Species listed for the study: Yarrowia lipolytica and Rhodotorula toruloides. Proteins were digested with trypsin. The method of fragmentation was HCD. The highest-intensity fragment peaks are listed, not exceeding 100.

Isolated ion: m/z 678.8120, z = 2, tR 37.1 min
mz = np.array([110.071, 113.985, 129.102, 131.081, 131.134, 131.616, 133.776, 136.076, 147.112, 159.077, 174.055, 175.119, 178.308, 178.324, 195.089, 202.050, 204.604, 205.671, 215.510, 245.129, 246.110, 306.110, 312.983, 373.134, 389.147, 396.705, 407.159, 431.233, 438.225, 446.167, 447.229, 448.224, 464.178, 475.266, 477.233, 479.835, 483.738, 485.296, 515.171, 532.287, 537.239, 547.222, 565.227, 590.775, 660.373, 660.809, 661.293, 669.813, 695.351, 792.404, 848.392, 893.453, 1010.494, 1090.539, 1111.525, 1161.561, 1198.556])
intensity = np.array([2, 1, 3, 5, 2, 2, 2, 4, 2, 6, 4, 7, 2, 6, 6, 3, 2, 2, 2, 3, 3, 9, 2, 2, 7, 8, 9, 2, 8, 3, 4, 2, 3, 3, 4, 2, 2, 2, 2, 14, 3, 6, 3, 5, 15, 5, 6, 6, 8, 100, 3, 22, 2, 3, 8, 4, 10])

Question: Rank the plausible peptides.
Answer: SASW[+31.9898]TPYGGATAR 90%

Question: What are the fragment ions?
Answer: 131.081 (a2) | 136.076 (imm(Y)) | 159.077 (b2) | 175.119 (y1) | 246.110 (b3) | 306.110 (internal-SW[+31.9898]) | 389.147 (internal-SW[+31.9898]T-H2O) | 396.705 (y8 2+) | 407.159 (internal-SW[+31.9898]T) | 438.225 (y9-H2O 2+) | 446.167 (b4-H2O) | 447.229 (y9 2+) | 464.178 (b4) | 475.266 (y5) | 532.287 (y6) | 547.222 (b5-H2O) | 565.227 (b5) | 590.775 (y11-H2O 2+) | 669.813 (p-H2O 2+) | 695.351 (y7) | 792.404 (y8) | 893.453 (y9) | 1111.525 (y10) | 1198.556 (y11)

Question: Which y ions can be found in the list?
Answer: y1, y5, y6, y7, y8, y9, y10 and y11.

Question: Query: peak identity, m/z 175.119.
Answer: The ion at m/z 175.119 is y1, corresponding to the last residue (R), charge 1+.

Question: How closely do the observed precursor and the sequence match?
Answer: Compared with the calculated m/z (678.8126), the error amounts to -0.8 ppm.

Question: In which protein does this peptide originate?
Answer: BY PROTMAP: gi|472581777|gb|EMS19492.1| MFS transporter, sugar:H+ symporter [Rhodosporidium toruloides NP11] gi|647402513|emb|CDR48746.1| RHTO0S20e00496g1_1 [Rhodosporidium toruloides] (FGENESH: predicted gene_15.18, A0A0K3CUF1, Rhodotorula toruloides), residues 533 to 545.